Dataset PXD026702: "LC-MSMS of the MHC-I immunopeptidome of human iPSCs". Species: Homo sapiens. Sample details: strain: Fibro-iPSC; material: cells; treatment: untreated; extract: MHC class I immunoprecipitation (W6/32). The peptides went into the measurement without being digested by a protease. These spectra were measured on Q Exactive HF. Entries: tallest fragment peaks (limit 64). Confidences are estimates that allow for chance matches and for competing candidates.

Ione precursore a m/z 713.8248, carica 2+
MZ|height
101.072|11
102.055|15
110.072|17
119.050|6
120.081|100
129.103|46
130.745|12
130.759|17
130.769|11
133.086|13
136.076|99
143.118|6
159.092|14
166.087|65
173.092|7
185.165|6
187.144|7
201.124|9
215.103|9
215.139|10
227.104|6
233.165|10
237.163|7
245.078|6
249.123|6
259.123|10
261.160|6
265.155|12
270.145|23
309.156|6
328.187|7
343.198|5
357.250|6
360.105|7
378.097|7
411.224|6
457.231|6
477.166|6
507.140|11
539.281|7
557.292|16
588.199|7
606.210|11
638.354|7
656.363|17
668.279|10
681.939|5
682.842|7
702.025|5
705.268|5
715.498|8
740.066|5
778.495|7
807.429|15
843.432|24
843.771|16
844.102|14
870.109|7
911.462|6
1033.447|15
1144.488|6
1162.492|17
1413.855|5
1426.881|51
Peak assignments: [(166.087, "y1"), (265.155, "y2"), (215.103, "b2"), (328.187, "b3"), (557.292, "b5"), (656.363, "b6"), (1033.447, "b9"), (1162.492, "b10"), (411.224, "b4-H2O"), (539.281, "b5-H2O"), (638.354, "b6-H2O"), (1144.488, "b10-H2O"), (343.198, "internal-LTQ"), (360.105, "internal-DDE"), (378.097, "internal-M(ox)DD"), (477.166, "internal-VM(ox)DD"), (507.140, "internal-M(ox)DDE"), (101.072, "Imm-Q"), (102.055, "Imm-E"), (120.081, "Imm-F")]
Plausible peptides:
  VDLTQVM(ox)DDEVF, 99%
PTMs: oxidation on M7
Molecular formula: C61H95N13O24S
Theoretical neutral mass: 1425.6334 Da
Precursor mass error: +1.2 ppm
Bonds covered: 7 of 11
Protein: Microsomal glutathione S-transferase 1 (MGST1, P10620)
Protein positions: 2-13
Protein's organism: Homo sapiens